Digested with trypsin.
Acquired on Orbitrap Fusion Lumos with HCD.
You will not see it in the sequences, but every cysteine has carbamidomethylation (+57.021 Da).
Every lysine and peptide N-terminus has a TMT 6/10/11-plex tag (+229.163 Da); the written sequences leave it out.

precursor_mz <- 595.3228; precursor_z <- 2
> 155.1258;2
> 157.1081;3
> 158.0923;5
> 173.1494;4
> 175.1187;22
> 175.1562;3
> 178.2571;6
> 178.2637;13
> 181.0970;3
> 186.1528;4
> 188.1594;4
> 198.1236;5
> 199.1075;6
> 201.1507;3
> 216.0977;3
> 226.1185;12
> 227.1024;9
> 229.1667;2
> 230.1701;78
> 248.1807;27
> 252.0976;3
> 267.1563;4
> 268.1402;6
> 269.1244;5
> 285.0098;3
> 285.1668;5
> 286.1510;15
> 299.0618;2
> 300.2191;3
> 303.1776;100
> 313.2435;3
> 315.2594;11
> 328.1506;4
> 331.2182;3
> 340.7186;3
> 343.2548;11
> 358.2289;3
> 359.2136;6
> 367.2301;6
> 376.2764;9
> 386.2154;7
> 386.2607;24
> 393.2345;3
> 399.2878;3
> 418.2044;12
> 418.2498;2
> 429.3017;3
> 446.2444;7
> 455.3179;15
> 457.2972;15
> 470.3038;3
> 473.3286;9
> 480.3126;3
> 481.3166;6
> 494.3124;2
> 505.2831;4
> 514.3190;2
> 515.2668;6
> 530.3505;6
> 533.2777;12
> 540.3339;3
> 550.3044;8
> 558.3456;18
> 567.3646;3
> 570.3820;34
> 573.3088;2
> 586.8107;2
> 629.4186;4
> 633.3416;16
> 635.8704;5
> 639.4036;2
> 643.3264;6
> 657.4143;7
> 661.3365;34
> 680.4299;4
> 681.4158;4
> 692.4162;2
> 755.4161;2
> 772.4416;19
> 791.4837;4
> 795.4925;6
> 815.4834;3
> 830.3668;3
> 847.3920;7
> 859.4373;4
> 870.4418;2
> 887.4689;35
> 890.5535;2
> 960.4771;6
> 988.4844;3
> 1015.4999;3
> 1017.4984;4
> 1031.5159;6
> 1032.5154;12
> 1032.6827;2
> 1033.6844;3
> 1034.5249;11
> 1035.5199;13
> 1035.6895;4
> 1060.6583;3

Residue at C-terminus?
Arginine (R).

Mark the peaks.
y1 +R 175.1187
y2 +Q 303.1776
y3 +D 418.2044
y7 847.3920
b1 +L 343.2548
b2 +N 457.2972
b3 +T 558.3456
b4 +V 657.4143
b5 +D 772.4416
b6 +D 887.4689
y1-18 157.1081
y1-17 158.0923
y2-18 285.1668
y2-17 286.1510
y7-17 830.3668
b3-18 540.3339
b4-18 639.4036
b5-17 755.4161
b6-17 870.4418
a1 315.2594
a2 429.3017
a3 530.3505
a4 629.4186
precursor-17^2+ 586.8107
intact tag 230.1701

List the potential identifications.
LNTVDDQR - 0.99

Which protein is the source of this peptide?
Partitioning defective 3 homolog (Pard3, A0A9J7JBL4), residues 863 to 870; the same sequence is also encoded elsewhere (other genes: 1).

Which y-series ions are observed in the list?
y1, y2, y3 and y7.

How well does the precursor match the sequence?
Against the calculated m/z of 595.3224, the error is +0.7 ppm.